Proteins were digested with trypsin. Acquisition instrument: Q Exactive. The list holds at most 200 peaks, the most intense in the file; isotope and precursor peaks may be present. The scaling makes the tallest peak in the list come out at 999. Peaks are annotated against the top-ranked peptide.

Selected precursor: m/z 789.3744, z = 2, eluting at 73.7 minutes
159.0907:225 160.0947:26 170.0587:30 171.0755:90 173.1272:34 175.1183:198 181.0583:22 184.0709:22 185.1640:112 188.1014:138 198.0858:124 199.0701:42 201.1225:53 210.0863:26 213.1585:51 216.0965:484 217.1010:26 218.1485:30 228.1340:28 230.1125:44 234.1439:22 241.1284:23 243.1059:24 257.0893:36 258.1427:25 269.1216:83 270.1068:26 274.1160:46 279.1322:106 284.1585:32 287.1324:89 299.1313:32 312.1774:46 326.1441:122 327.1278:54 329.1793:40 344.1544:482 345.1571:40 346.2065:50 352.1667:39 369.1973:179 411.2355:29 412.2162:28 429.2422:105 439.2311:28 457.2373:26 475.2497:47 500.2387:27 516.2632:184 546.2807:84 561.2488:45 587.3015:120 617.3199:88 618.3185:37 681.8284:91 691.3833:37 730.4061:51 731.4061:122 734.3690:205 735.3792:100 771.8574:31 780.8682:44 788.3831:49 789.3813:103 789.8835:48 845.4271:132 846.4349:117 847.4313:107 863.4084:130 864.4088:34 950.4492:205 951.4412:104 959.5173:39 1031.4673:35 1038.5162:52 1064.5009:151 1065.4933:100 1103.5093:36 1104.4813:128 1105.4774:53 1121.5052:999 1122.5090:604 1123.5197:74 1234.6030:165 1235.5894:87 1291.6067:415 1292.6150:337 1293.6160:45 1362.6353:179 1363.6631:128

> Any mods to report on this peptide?
None.

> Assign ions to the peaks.
y1 = 175.1183; y2 = 312.1774; y3 = 369.1973; y4 = 516.2632; y5 = 587.3015; y6 = 734.3690; y7 = 863.4084; y8 = 950.4492; y9 = 1064.5009; y10 = 1121.5052; y10(2+) = 561.2488; y11 = 1234.6030; y12 = 1291.6067; y13 = 1362.6353; y13(2+) = 681.8284; b2 = 216.0965; b3 = 287.1324; b4 = 344.1544; b5 = 457.2373; y3-NH3 = 352.1667; y10-H2O = 1103.5093; y10-NH3 = 1104.4813; b2-H2O = 198.0858; b2-NH3 = 199.0701; b3-H2O = 269.1216; b3-NH3 = 270.1068; b4-H2O = 326.1441; b4-NH3 = 327.1278; b5-H2O = 439.2311; a2 = 188.1014; a5 = 429.2422; p-NH3(2+) = 780.8682; int GIG = 228.1340; int TAG = 230.1125; b2 isotope = 217.1010; b4 isotope = 345.1571; y6 isotope = 735.3792; y7 isotope = 864.4088; y10-NH3 isotope = 1105.4774; y10 isotope = 1122.5090; y10 2nd isotope = 1123.5197; y12 isotope = 1292.6150; y12 2nd isotope = 1293.6160

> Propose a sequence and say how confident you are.
- NTAGIGNSEFAFGHR, probability 99%

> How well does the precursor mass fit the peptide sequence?
The calculated value is m/z 789.3764, and the resulting error is -2.5 ppm.

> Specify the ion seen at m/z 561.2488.
The peak at m/z 561.2488 belongs to y10(2+), i.e. the last 10 residues (GNSEFAFGHR), charge 2+.

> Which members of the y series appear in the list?
y1, y2, y3, y4, y5, y6, y7, y8, y9, y10, y11, y12 and y13.

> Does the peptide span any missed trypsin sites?
The peptide contains none.